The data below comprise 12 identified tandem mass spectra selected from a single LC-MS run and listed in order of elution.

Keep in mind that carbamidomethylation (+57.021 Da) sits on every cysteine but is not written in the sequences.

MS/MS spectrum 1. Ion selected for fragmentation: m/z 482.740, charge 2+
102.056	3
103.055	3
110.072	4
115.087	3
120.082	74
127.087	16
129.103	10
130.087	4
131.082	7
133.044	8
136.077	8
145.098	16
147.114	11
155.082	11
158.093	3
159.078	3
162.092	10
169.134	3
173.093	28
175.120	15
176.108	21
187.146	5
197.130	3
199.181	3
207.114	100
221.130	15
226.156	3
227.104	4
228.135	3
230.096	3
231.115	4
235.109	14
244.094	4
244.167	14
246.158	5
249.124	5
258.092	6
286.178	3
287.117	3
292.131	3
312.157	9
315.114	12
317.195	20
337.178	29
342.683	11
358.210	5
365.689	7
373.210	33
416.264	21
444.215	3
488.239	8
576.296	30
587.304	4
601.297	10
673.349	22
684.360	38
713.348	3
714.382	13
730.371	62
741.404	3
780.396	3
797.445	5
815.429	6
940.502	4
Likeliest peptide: SFGPCVAAR
Match probability: 0.99
Backbone bonds with an ion: 7 of 8 | Species: Candida albicans
Fragment annotation:
102.056	3	?
103.055	3	?
110.072	4	?
115.087	3	?
120.082	74	imm. F
127.087	16	internal GP-CO
129.103	10	?
130.087	4	?
131.082	7	?
133.044	8	imm. C(cam)
136.077	8	?
145.098	16	?
147.114	11	?
155.082	11	internal GP
158.093	3	y1-NH3
159.078	3	?
162.092	10	?
169.134	3	?
173.093	28	?
175.120	15	y1
176.108	21	?
187.146	5	?
197.130	3	?
199.181	3	?
207.114	100	a2
221.130	15	?
226.156	3	?
227.104	4	?
228.135	3	?
230.096	3	internal PC-CO
231.115	4	?
235.109	14	b2
244.094	4	?
244.167	14	?
246.158	5	y2
249.124	5	?
258.092	6	internal PC
286.178	3	?
287.117	3	?
292.131	3	b3
312.157	9	?
315.114	12	internal GPC
317.195	20	y3
337.178	29	y6 2+
342.683	11	?
358.210	5	?
365.689	7	y7 2+
373.210	33	?
416.264	21	y4
444.215	3	?
488.239	8	?
576.296	30	y5
587.304	4	?
601.297	10	?
673.349	22	y6
684.360	38	?
713.348	3	y7-NH3
714.382	13	?
730.371	62	y7
741.404	3	?
780.396	3	?
797.445	5	?
815.429	6	?
940.502	4	?
Probable second peptide in the scan: FTLNENPK, charge 2, m/z 481.75; its peaks: y1 147.11, y2 244.17, b2 249.12, y3 358.21, y5 601.30, y6 714.38, y7 815.43

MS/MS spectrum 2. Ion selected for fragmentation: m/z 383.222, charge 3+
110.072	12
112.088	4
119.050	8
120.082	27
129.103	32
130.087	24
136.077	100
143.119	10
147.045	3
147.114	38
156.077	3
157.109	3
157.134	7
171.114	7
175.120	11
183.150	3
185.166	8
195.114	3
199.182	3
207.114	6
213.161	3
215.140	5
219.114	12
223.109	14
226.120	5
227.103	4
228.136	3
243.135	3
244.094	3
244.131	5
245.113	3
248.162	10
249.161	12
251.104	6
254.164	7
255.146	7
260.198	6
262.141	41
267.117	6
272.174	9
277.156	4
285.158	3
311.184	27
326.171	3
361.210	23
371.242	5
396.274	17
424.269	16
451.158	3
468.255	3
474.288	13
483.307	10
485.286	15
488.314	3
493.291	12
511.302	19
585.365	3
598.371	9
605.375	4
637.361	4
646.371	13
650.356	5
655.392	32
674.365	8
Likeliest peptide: RPGLSYLVDK
Match probability: 0.99
Backbone bonds with an ion: 8 of 9 | Species: Candida albicans
Fragment annotation:
110.072	12	?
112.088	4	imm. R-NH3
119.050	8	?
120.082	27	?
129.103	32	y1-H2O
130.087	24	y1-NH3
136.077	100	imm. Y
143.119	10	internal GL-CO
147.045	3	?
147.114	38	y1
156.077	3	?
157.109	3	?
157.134	7	?
171.114	7	internal GL
175.120	11	?
183.150	3	?
185.166	8	internal LV-CO
195.114	3	?
199.182	3	?
207.114	6	?
213.161	3	internal LV
215.140	5	?
219.114	12	?
223.109	14	internal SY-CO
226.120	5	?
227.103	4	?
228.136	3	?
243.135	3	?
244.094	3	?
244.131	5	y2-H2O
245.113	3	y2-NH3
248.162	10	?
249.161	12	internal YL-CO
251.104	6	internal SY
254.164	7	b2
255.146	7	?
260.198	6	?
262.141	41	y2
267.117	6	?
272.174	9	?
277.156	4	internal YL
285.158	3	?
311.184	27	b3
326.171	3	?
361.210	23	y3
371.242	5	?
396.274	17	a4
424.269	16	b4
451.158	3	?
468.255	3	?
474.288	13	?
483.307	10	a5
485.286	15	?
488.314	3	?
493.291	12	b5-H2O
511.302	19	b5
585.365	3	?
598.371	9	?
605.375	4	?
637.361	4	y5
646.371	13	a6
650.356	5	?
655.392	32	?
674.365	8	b6

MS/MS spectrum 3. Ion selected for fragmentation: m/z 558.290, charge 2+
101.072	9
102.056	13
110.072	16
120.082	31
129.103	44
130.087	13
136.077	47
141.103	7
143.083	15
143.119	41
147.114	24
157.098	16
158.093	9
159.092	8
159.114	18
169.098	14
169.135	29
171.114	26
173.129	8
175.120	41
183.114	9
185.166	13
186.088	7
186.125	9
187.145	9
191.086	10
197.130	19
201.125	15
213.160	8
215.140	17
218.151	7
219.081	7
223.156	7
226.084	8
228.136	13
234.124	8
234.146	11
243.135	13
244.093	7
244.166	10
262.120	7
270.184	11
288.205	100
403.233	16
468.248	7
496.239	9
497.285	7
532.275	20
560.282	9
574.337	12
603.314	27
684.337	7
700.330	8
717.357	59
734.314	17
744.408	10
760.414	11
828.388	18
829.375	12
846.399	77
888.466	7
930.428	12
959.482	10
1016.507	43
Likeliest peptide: VGIENAEDLR
Match probability: 0.99
Backbone bonds with an ion: 9 of 9 | Species: Candida albicans
Fragment annotation:
101.072	9	?
102.056	13	imm. E
110.072	16	?
120.082	31	?
129.103	44	a2
130.087	13	?
136.077	47	?
141.103	7	?
143.083	15	?
143.119	41	internal GI-CO
147.114	24	?
157.098	16	b2
158.093	9	y1-NH3
159.092	8	?
159.114	18	?
169.098	14	?
169.135	29	?
171.114	26	internal GI
173.129	8	?
175.120	41	y1
183.114	9	?
185.166	13	?
186.088	7	internal NA
186.125	9	?
187.145	9	?
191.086	10	?
197.130	19	?
201.125	15	?
213.160	8	?
215.140	17	internal IE-CO
218.151	7	?
219.081	7	?
223.156	7	?
226.084	8	internal EN-H2O
228.136	13	?
234.124	8	?
234.146	11	?
243.135	13	internal IE
244.093	7	internal EN
244.166	10	?
262.120	7	?
270.184	11	b3
288.205	100	y2
403.233	16	y3
468.248	7	?
496.239	9	b5-NH3
497.285	7	?
532.275	20	y4
560.282	9	?
574.337	12	?
603.314	27	y5
684.337	7	?
700.330	8	y6-NH3
717.357	59	y6
734.314	17	?
744.408	10	?
760.414	11	?
828.388	18	?
829.375	12	y7-NH3
846.399	77	y7
888.466	7	?
930.428	12	?
959.482	10	y8
1016.507	43	y9

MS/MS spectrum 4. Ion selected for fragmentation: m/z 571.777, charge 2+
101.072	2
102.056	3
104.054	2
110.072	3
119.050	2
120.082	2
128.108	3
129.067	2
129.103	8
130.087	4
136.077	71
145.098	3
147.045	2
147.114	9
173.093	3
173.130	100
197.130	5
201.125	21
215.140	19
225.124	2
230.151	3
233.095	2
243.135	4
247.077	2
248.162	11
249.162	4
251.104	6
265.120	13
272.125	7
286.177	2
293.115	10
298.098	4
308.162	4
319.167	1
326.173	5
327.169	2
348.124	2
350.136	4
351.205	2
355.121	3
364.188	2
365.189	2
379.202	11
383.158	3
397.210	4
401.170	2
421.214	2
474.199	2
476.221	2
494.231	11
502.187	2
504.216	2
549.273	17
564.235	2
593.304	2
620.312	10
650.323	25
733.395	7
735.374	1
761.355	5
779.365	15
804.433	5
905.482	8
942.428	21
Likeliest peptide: SLYEGVDMTK
Match probability: 0.99
Backbone bonds with an ion: 8 of 9 | Species: Candida albicans
Fragment annotation:
101.072	2	?
102.056	3	imm. E
104.054	2	imm. M
110.072	3	?
119.050	2	?
120.082	2	?
128.108	3	?
129.067	2	?
129.103	8	y1-H2O
130.087	4	y1-NH3
136.077	71	imm. Y
145.098	3	?
147.045	2	?
147.114	9	y1
173.093	3	?
173.130	100	a2
197.130	5	?
201.125	21	b2
215.140	19	?
225.124	2	?
230.151	3	y2-H2O
233.095	2	internal MT
243.135	4	?
247.077	2	internal DM
248.162	11	y2
249.162	4	?
251.104	6	?
265.120	13	internal YE-CO
272.125	7	internal GVD
286.177	2	?
293.115	10	internal YE
298.098	4	?
308.162	4	?
319.167	1	?
326.173	5	?
327.169	2	?
348.124	2	internal DMT
350.136	4	internal YEG
351.205	2	?
355.121	3	?
364.188	2	b3
365.189	2	?
379.202	11	y3
383.158	3	?
397.210	4	?
401.170	2	internal EGVD
421.214	2	?
474.199	2	?
476.221	2	y4-H2O
494.231	11	y4
502.187	2	?
504.216	2	?
549.273	17	?
564.235	2	?
593.304	2	y5
620.312	10	?
650.323	25	y6
733.395	7	?
735.374	1	?
761.355	5	y7-H2O
779.365	15	y7
804.433	5	?
905.482	8	?
942.428	21	y8

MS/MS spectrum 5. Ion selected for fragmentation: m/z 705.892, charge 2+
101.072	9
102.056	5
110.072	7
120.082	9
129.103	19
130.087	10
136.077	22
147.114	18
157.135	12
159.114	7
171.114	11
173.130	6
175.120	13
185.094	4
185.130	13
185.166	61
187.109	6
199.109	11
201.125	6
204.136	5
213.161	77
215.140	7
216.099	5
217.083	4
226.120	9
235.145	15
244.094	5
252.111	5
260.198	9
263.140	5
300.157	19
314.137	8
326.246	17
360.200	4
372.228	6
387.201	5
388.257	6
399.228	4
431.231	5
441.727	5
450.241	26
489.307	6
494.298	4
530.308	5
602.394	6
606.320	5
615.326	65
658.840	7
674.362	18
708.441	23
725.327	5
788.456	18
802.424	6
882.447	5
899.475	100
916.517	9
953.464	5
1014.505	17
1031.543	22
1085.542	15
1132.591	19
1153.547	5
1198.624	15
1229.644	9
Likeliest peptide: IVLADPQGSGLANR
Match probability: 0.99
Backbone bonds with an ion: 9 of 13 | Species: Candida albicans
Fragment annotation:
101.072	9	imm. Q
102.056	5	?
110.072	7	?
120.082	9	?
129.103	19	?
130.087	10	?
136.077	22	?
147.114	18	?
157.135	12	internal LA-CO
159.114	7	?
171.114	11	internal GL
173.130	6	?
175.120	13	y1
185.094	4	?
185.130	13	internal LA
185.166	61	a2
187.109	6	?
199.109	11	?
201.125	6	?
204.136	5	?
213.161	77	b2
215.140	7	?
216.099	5	?
217.083	4	?
226.120	9	internal PQ
235.145	15	?
244.094	5	?
252.111	5	?
260.198	9	?
263.140	5	?
300.157	19	internal LAD
314.137	8	?
326.246	17	b3
360.200	4	y3
372.228	6	?
387.201	5	?
388.257	6	?
399.228	4	internal VLAD
431.231	5	?
441.727	5	y9-NH3 2+
450.241	26	y9 2+
489.307	6	?
494.298	4	b5-H2O
530.308	5	y5
602.394	6	?
606.320	5	?
615.326	65	?
658.840	7	?
674.362	18	y7
708.441	23	?
725.327	5	?
788.456	18	?
802.424	6	y8
882.447	5	y9-NH3
899.475	100	y9
916.517	9	?
953.464	5	?
1014.505	17	y10
1031.543	22	?
1085.542	15	y11
1132.591	19	?
1153.547	5	?
1198.624	15	y12
1229.644	9	?

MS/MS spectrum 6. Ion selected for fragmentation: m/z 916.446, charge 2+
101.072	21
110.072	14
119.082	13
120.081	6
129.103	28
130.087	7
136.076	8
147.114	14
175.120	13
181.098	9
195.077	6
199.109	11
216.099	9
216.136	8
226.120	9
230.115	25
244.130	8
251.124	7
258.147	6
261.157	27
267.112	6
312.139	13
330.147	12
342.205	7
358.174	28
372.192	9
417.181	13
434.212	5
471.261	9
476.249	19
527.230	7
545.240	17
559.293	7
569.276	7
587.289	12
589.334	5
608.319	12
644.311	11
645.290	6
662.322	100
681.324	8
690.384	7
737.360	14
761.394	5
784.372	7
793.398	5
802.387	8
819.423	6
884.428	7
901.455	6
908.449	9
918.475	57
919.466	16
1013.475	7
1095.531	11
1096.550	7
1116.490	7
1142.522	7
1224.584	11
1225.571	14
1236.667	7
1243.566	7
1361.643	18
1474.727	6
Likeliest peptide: TQQLHEFEETLSQNK
Match probability: 0.99
Backbone bonds with an ion: 12 of 14 | Species: Candida albicans
Fragment annotation:
101.072	21	imm. Q
110.072	14	imm. H
119.082	13	?
120.081	6	imm. F
129.103	28	y1-H2O
130.087	7	y1-NH3
136.076	8	?
147.114	14	y1
175.120	13	?
181.098	9	?
195.077	6	?
199.109	11	?
216.099	9	?
216.136	8	?
226.120	9	?
230.115	25	b2
244.130	8	y2-NH3
251.124	7	?
258.147	6	?
261.157	27	y2
267.112	6	?
312.139	13	?
330.147	12	?
342.205	7	?
358.174	28	b3
372.192	9	y3-NH3
417.181	13	?
434.212	5	?
471.261	9	b4
476.249	19	y4
527.230	7	?
545.240	17	?
559.293	7	?
569.276	7	?
587.289	12	?
589.334	5	y5
608.319	12	b5
644.311	11	?
645.290	6	?
662.322	100	?
681.324	8	y11 2+
690.384	7	y6
737.360	14	b6
761.394	5	?
784.372	7	?
793.398	5	?
802.387	8	?
819.423	6	y7
884.428	7	b7
901.455	6	?
908.449	9	?
918.475	57	?
919.466	16	?
1013.475	7	b8
1095.531	11	y9
1096.550	7	?
1116.490	7	?
1142.522	7	b9
1224.584	11	y10
1225.571	14	?
1236.667	7	?
1243.566	7	b10
1361.643	18	y11
1474.727	6	y12

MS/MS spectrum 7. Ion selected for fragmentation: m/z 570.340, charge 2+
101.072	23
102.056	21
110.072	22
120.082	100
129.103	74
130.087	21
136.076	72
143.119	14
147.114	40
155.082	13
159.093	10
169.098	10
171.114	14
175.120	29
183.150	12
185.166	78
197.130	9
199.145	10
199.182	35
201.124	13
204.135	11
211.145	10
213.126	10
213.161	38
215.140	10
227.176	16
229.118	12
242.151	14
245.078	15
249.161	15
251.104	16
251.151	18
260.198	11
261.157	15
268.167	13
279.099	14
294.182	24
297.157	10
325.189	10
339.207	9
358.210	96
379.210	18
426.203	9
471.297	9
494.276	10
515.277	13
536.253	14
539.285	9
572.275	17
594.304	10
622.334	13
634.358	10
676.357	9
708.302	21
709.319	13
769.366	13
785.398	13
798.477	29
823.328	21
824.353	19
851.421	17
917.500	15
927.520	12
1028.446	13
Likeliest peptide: IVEPAQELLK
Match probability: 0.90
Backbone bonds with an ion: 4 of 9 | Species: Candida albicans
Fragment annotation:
101.072	23	imm. Q
102.056	21	imm. E
110.072	22	?
120.082	100	?
129.103	74	y1-H2O
130.087	21	y1-NH3
136.076	72	?
143.119	14	?
147.114	40	y1
155.082	13	?
159.093	10	?
169.098	10	?
171.114	14	?
175.120	29	?
183.150	12	?
185.166	78	a2
197.130	9	?
199.145	10	?
199.182	35	?
201.124	13	?
204.135	11	?
211.145	10	?
213.126	10	?
213.161	38	b2
215.140	10	?
227.176	16	?
229.118	12	?
242.151	14	?
245.078	15	?
249.161	15	?
251.104	16	?
251.151	18	?
260.198	11	y2
261.157	15	?
268.167	13	?
279.099	14	?
294.182	24	?
297.157	10	?
325.189	10	?
339.207	9	?
358.210	96	?
379.210	18	?
426.203	9	?
471.297	9	?
494.276	10	?
515.277	13	?
536.253	14	?
539.285	9	?
572.275	17	?
594.304	10	?
622.334	13	?
634.358	10	?
676.357	9	?
708.302	21	?
709.319	13	?
769.366	13	?
785.398	13	?
798.477	29	y7
823.328	21	?
824.353	19	?
851.421	17	?
917.500	15	?
927.520	12	y8
1028.446	13	?

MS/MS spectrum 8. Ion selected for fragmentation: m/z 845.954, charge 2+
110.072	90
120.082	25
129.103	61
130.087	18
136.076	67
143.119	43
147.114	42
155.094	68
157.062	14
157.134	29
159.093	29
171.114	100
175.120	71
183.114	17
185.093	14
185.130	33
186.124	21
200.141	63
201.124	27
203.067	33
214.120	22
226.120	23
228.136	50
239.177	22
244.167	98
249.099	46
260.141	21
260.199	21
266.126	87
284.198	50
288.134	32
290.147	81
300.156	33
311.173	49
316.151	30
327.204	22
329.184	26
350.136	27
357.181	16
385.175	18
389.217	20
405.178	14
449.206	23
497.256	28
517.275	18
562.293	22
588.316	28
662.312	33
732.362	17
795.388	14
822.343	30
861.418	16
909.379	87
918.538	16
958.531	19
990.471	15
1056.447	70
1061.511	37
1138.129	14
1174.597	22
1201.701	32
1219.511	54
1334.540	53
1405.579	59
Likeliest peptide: SDLSSPSVGYEVLIPK
Match probability: 0.90
Backbone bonds with an ion: 5 of 15 | Species: Candida albicans
Fragment annotation:
110.072	90	?
120.082	25	?
129.103	61	y1-H2O
130.087	18	y1-NH3
136.076	67	imm. Y
143.119	43	?
147.114	42	y1
155.094	68	?
157.062	14	?
157.134	29	?
159.093	29	?
171.114	100	?
175.120	71	?
183.114	17	?
185.093	14	?
185.130	33	?
186.124	21	?
200.141	63	?
201.124	27	?
203.067	33	b2
214.120	22	?
226.120	23	?
228.136	50	?
239.177	22	?
244.167	98	y2
249.099	46	?
260.141	21	?
260.199	21	?
266.126	87	?
284.198	50	?
288.134	32	?
290.147	81	?
300.156	33	?
311.173	49	?
316.151	30	b3
327.204	22	?
329.184	26	?
350.136	27	?
357.181	16	?
385.175	18	b4-H2O
389.217	20	?
405.178	14	?
449.206	23	?
497.256	28	?
517.275	18	?
562.293	22	?
588.316	28	?
662.312	33	?
732.362	17	?
795.388	14	?
822.343	30	?
861.418	16	?
909.379	87	?
918.538	16	y8
958.531	19	?
990.471	15	?
1056.447	70	?
1061.511	37	?
1138.129	14	?
1174.597	22	?
1201.701	32	?
1219.511	54	?
1334.540	53	?
1405.579	59	?
Probable second peptide in the scan: VAIADYFSCGSLDDR, charge 2, m/z 844.89; its peaks: b2 171.11, y1 175.12, b3 284.20, y2 290.15, y3 405.18, y6 662.31, y7 822.34, y8 909.38, y9 1056.45, y10 1219.51, y11 1334.54, y12 1405.58

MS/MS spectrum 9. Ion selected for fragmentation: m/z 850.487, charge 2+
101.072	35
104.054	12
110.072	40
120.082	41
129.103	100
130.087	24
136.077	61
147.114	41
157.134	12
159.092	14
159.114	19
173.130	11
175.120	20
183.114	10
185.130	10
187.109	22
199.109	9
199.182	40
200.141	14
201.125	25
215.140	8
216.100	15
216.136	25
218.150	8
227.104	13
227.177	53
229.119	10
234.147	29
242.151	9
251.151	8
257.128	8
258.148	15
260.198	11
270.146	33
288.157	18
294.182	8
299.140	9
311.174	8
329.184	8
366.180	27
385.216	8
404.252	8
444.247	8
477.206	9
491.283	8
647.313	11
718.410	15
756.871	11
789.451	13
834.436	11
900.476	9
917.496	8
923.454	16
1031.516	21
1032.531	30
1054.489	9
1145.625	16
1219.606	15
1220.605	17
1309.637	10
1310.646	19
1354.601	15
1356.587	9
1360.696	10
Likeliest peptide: LLLSQLDQAGGLSGLSK
Match probability: 0.99
Backbone bonds with an ion: 11 of 16 | Species: Candida albicans
Fragment annotation:
101.072	35	imm. Q
104.054	12	?
110.072	40	?
120.082	41	?
129.103	100	y1-H2O
130.087	24	y1-NH3
136.077	61	?
147.114	41	y1
157.134	12	?
159.092	14	?
159.114	19	?
173.130	11	?
175.120	20	?
183.114	10	?
185.130	10	?
187.109	22	?
199.109	9	?
199.182	40	a2
200.141	14	?
201.125	25	?
215.140	8	?
216.100	15	?
216.136	25	y2-H2O
218.150	8	?
227.104	13	?
227.177	53	b2
229.119	10	?
234.147	29	y2
242.151	9	?
251.151	8	?
257.128	8	internal QAG
258.148	15	internal GLS
260.198	11	?
270.146	33	?
288.157	18	?
294.182	8	?
299.140	9	?
311.174	8	internal LSQ-H2O
329.184	8	internal LSQ
366.180	27	?
385.216	8	?
404.252	8	y4
444.247	8	?
477.206	9	?
491.283	8	y5
647.313	11	?
718.410	15	y8
756.871	11	?
789.451	13	y9
834.436	11	?
900.476	9	y10-NH3
917.496	8	y10
923.454	16	?
1031.516	21	?
1032.531	30	y11
1054.489	9	?
1145.625	16	y12
1219.606	15	?
1220.605	17	?
1309.637	10	?
1310.646	19	?
1354.601	15	?
1356.587	9	?
1360.696	10	y14

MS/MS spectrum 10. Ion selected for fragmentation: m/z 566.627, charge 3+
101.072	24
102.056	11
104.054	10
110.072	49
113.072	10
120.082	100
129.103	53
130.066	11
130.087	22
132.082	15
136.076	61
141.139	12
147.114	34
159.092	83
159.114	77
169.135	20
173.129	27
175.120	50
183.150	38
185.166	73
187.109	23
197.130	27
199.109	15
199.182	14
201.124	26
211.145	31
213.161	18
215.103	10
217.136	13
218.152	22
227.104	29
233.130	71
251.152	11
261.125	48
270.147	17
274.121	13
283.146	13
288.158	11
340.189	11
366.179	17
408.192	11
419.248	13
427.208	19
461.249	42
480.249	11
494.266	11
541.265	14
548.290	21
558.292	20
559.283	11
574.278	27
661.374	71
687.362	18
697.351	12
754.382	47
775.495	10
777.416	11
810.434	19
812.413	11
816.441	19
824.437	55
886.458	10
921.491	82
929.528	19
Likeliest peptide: VEHLWFAQLFHDR
Match probability: 0.99
Backbone bonds with an ion: 6 of 12 | Species: Candida albicans
Fragment annotation:
101.072	24	imm. Q
102.056	11	imm. E
104.054	10	?
110.072	49	imm. H
113.072	10	?
120.082	100	imm. F
129.103	53	?
130.066	11	?
130.087	22	?
132.082	15	?
136.076	61	?
141.139	12	?
147.114	34	?
159.092	83	imm. W
159.114	77	?
169.135	20	?
173.129	27	?
175.120	50	y1
183.150	38	?
185.166	73	?
187.109	23	?
197.130	27	?
199.109	15	?
199.182	14	?
201.124	26	a2
211.145	31	?
213.161	18	?
215.103	10	?
217.136	13	?
218.152	22	?
227.104	29	?
233.130	71	?
251.152	11	?
261.125	48	?
270.147	17	?
274.121	13	?
283.146	13	?
288.158	11	?
340.189	11	?
366.179	17	b3
408.192	11	?
419.248	13	?
427.208	19	y3
461.249	42	b4-H2O
480.249	11	?
494.266	11	?
541.265	14	?
548.290	21	?
558.292	20	?
559.283	11	?
574.278	27	y4
661.374	71	?
687.362	18	y5
697.351	12	?
754.382	47	?
775.495	10	?
777.416	11	?
810.434	19	?
812.413	11	b6
816.441	19	?
824.437	55	?
886.458	10	y7
921.491	82	?
929.528	19	?
Probable second peptide in the scan: VIPYLELMR, charge 2, m/z 567.33; its peaks: b2 213.16, y3 419.25, y4 548.29, y5 661.37, y6 824.44, y7 921.49

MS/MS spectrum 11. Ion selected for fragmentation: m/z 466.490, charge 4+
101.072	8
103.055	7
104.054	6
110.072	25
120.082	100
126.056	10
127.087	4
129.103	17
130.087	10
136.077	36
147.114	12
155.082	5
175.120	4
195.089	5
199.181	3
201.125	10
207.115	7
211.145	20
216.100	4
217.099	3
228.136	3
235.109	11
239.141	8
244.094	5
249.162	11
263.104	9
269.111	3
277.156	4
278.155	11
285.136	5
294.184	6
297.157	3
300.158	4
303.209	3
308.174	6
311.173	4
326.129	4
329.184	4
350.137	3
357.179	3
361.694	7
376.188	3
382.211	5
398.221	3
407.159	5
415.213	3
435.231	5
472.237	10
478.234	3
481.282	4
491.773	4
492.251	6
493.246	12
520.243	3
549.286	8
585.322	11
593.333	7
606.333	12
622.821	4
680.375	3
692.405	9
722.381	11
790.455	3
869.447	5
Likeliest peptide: IYADGVFDLFHLGHMK
Match probability: 0.99
Backbone bonds with an ion: 12 of 15 | Species: Candida albicans
Fragment annotation:
101.072	8	?
103.055	7	?
104.054	6	imm. M
110.072	25	imm. H
120.082	100	imm. F
126.056	10	?
127.087	4	?
129.103	17	y1-H2O
130.087	10	y1-NH3
136.077	36	imm. Y
147.114	12	y1
155.082	5	?
175.120	4	?
195.089	5	internal GH
199.181	3	?
201.125	10	?
207.115	7	internal YA-CO
211.145	20	?
216.100	4	?
217.099	3	?
228.136	3	?
235.109	11	internal YA
239.141	8	?
244.094	5	internal ADG
249.162	11	a2
263.104	9	internal FD
269.111	3	internal HM
277.156	4	b2
278.155	11	y2
285.136	5	internal FH
294.184	6	?
297.157	3	?
300.158	4	?
303.209	3	?
308.174	6	internal HLG
311.173	4	?
326.129	4	internal GHM
329.184	4	?
350.137	3	internal YAD
357.179	3	?
361.694	7	y6 2+
376.188	3	internal FDL
382.211	5	?
398.221	3	internal LFH
407.159	5	internal YADG
415.213	3	y3
435.231	5	y7 2+
472.237	10	y4
478.234	3	?
481.282	4	?
491.773	4	y8 2+
492.251	6	a5
493.246	12	?
520.243	3	b5
549.286	8	y9 2+
585.322	11	y5
593.333	7	?
606.333	12	?
622.821	4	y10 2+
680.375	3	?
692.405	9	?
722.381	11	y6
790.455	3	?
869.447	5	y7

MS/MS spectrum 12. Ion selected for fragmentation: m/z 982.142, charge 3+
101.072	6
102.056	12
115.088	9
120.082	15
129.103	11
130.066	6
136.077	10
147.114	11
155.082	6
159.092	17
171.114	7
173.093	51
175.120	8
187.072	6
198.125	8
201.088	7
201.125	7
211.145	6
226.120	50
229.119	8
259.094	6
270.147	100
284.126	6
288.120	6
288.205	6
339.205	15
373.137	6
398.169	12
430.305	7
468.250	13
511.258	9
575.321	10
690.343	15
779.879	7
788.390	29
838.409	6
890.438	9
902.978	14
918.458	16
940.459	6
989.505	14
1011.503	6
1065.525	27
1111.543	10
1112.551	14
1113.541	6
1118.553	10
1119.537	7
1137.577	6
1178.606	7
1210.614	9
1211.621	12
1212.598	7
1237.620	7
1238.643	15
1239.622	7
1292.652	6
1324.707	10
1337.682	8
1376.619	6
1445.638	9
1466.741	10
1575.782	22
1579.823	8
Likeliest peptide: TPLNSFTEVEEESIDAADIVDASQLPPG
Match probability: 0.90
Backbone bonds with an ion: 7 of 27 | Species: Candida albicans
Fragment annotation:
101.072	6	imm. Q
102.056	12	imm. E
115.088	9	?
120.082	15	imm. F
129.103	11	?
130.066	6	?
136.077	10	?
147.114	11	?
155.082	6	y2-H2O
159.092	17	?
171.114	7	a2
173.093	51	y2
175.120	8	?
187.072	6	?
198.125	8	?
201.088	7	?
201.125	7	?
211.145	6	?
226.120	50	?
229.119	8	?
259.094	6	?
270.147	100	y3
284.126	6	?
288.120	6	?
288.205	6	?
339.205	15	internal QLP
373.137	6	internal DAAD
398.169	12	?
430.305	7	?
468.250	13	?
511.258	9	?
575.321	10	?
690.343	15	?
779.879	7	?
788.390	29	?
838.409	6	?
890.438	9	b8
902.978	14	?
918.458	16	?
940.459	6	?
989.505	14	b9
1011.503	6	?
1065.525	27	?
1111.543	10	y11
1112.551	14	y11 13C
1113.541	6	?
1118.553	10	b10
1119.537	7	?
1137.577	6	?
1178.606	7	?
1210.614	9	?
1211.621	12	?
1212.598	7	?
1237.620	7	?
1238.643	15	?
1239.622	7	?
1292.652	6	?
1324.707	10	?
1337.682	8	?
1376.619	6	b12
1445.638	9	b13-H2O
1466.741	10	?
1575.782	22	?
1579.823	8	?

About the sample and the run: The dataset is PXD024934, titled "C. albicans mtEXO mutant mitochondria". organism=Candida albicans. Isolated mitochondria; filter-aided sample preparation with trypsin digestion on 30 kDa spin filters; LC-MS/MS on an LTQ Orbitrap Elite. Recorded for this sample: material: isolated mitochondria; extract: FASP trypsin digest. Proteolysis was carried out with trypsin. Instrument: LTQ Orbitrap Elite (fragmentation by HCD).